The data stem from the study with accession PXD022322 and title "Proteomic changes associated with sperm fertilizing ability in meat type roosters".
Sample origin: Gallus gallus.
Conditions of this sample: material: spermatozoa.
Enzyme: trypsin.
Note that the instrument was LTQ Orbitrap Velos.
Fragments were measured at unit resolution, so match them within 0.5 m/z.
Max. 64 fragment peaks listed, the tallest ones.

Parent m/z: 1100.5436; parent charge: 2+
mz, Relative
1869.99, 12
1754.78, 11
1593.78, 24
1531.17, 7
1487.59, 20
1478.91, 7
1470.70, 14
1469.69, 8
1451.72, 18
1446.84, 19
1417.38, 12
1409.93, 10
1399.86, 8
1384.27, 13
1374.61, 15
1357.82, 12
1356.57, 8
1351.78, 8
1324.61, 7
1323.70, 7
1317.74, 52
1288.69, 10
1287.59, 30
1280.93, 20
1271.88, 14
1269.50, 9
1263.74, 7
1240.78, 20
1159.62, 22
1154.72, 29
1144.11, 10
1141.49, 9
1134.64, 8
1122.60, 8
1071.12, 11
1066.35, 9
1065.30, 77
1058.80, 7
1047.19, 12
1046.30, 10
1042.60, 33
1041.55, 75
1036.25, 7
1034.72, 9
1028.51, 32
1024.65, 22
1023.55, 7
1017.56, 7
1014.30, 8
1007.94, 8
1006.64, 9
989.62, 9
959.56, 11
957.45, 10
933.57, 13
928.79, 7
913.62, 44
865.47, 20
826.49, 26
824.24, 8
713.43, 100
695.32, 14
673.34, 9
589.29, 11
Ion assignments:
* 713.43 = y7
* 826.49 = y8 +L
* 913.62 = y9 +S
* 1041.55 = y10 +Q
* 1154.72 = y11 +I
* 1317.74 = y12 +Y
* 1446.84 = y13 +E
* 1593.78 = y14 +F
* 1159.62 = b9
* 1287.59 = b10 +Q
* 1374.61 = b11 +S
* 1487.59 = b12 +L
* 1754.78 = b15 +PAV
* 1869.99 = b16 +D
* 695.32 = y7-H2O
* 1023.55 = y10-H2O
* 1024.65 = y10-NH3
* 589.29 = b5-H2O
* 865.47 = b7-H2O
* 1028.51 = b8-H2O
* 1141.49 = b9-H2O
* 1356.57 = b11-H2O
* 1469.69 = b12-H2O
* 1470.70 = b12-NH3
* 1042.60 = y10 M+1
* 1288.69 = b10 M+1
Hits: {"TVDQYFEYIQSLPAVDSPK": 0.99}
Elemental formula: C101H150N22O33 | Theoretical neutral mass: 2199.0736 Da | Precursor mass error: -0.4 ppm | Matched intensity: 60% | Bond coverage: 10 of 18 | Source protein: Dynein axonemal heavy chain 8 (DNAH8, A0A8V0ZII5) | Organism: Gallus gallus | Measured neutral mass: 2199.073 Da | Order taken from the database: T1-Y5, P13-V15, S17-K19